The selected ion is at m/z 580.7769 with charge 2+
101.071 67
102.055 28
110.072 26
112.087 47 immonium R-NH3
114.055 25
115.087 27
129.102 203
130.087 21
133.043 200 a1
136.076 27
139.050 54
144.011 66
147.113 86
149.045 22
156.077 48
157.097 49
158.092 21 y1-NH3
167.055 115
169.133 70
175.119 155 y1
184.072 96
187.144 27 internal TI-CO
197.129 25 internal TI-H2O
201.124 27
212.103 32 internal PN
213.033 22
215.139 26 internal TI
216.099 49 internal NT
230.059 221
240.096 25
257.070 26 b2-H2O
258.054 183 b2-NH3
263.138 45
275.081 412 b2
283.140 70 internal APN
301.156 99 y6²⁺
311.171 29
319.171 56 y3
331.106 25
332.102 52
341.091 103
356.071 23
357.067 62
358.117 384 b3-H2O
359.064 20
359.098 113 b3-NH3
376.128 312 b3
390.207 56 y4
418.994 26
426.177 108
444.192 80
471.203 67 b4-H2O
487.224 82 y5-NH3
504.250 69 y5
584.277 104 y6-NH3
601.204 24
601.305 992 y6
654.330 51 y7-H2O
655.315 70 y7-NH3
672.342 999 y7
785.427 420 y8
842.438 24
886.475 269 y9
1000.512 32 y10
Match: C(+57.02)NTIAPNAGSR
Est. probability: 99%
Lower-ranked matches: none found
Chemical formula: C45H77N17O17S
Monoisotopic mass: 1159.5404 Da
Precursor error: -1.0 ppm
Explained intensity: 74%
Protein match: Peroxisomal multifunctional enzyme type 2 (HSD17B4, P51659)
Neutral mass: 1159.539 Da

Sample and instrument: Sample source (organism): Homo sapiens. The study characterises protein phosphorylation changes in human primary macrophages infected with influenza A virus (H3N2 Udorn) for 6 hours, compared with uninfected cells. Digested lysates were fractionated by strong cation exchange, and the fractions were phosphopeptide-enriched and analysed by LC-MS/MS. Sample conditions: material: primary macrophages; treatment: influenza A virus infection (H3N2 Udorn); time: 6 h; extract: phosphopeptide enrichment (iron affinity); method: Q Exactive positive DDA top10 HCD, 110 min gradient. The spectra were recorded with HCD fragmentation.